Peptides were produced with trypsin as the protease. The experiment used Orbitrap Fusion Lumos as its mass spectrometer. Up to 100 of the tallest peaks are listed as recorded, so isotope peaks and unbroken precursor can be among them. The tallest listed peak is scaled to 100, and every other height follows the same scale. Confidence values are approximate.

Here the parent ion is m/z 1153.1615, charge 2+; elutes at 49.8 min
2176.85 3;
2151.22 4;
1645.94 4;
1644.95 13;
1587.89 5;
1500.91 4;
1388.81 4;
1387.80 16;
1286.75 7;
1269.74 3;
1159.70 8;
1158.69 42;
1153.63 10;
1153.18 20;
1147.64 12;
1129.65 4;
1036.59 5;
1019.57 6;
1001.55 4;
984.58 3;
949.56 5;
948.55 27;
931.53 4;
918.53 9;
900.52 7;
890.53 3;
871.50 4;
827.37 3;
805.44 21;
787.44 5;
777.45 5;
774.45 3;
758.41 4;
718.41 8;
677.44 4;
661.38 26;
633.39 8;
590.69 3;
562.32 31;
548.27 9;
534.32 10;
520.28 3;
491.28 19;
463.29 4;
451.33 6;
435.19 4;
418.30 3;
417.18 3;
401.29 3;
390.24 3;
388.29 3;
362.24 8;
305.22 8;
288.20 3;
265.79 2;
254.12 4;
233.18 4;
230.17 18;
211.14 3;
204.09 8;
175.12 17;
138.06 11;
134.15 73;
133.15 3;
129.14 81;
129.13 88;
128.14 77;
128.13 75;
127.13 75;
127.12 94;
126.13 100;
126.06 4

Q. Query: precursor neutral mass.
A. Computed: 2304.308 Da. Method: (m/z − 1.00728) × 2.

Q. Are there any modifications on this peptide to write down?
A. Yes. What should be reported: a TMTpro tag on the N-terminus.

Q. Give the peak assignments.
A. 175.12 -> y1 +R; 288.20 -> y2 +I; 401.29 -> y3 +I; 677.44 -> y5 +YL; 948.55 -> y8 +PSS; 1158.69 -> y10 +PL; 1286.75 -> y11 +Q; 1387.80 -> y12 +T; 1644.95 -> y15 +GSI; 362.24 -> b1 +(+304.21)-G; 491.28 -> b2 +E; 562.32 -> b3 +A; 661.38 -> b4 +V; 718.41 -> b5 +G; 805.44 -> b6 +S; 918.53 -> b7 +I; 1019.57 -> b8 +T; 1147.64 -> b9 +Q; 931.53 -> y8-NH3; 1269.74 -> y11-NH3; 787.44 -> b6-H2O; 900.52 -> b7-H2O; 1001.55 -> b8-H2O; 463.29 -> a2; 534.32 -> a3; 633.39 -> a4; 890.53 -> a7; 211.14 -> int(PL); 390.24 -> int(YLI); 435.19 -> int(PSSY); 548.27 -> int(PSSYL); 305.22 -> whole tag; 126.13 -> reporter ion; 127.12 -> reporter ion; 127.13 -> reporter ion; 128.13 -> reporter ion; 128.14 -> reporter ion; 129.13 -> reporter ion; 129.14 -> reporter ion; 133.15 -> reporter ion; 134.15 -> reporter ion; 949.56 -> y8 13C; 1159.70 -> y10 13C; 1645.94 -> y15 13C

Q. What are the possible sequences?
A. (+304.21)-GEAVGSITQPLPSSYLIIR
Estimated confidence: 0.99
Not ruled out: none close

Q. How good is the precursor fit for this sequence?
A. Theory gives m/z 1153.1580; the error is then +3.1 ppm.

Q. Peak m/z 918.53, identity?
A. At m/z 918.53 the ion is b7, which denotes the first 7 residues (GEAVGSI), charge 1+.

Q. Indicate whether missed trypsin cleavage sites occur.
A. None.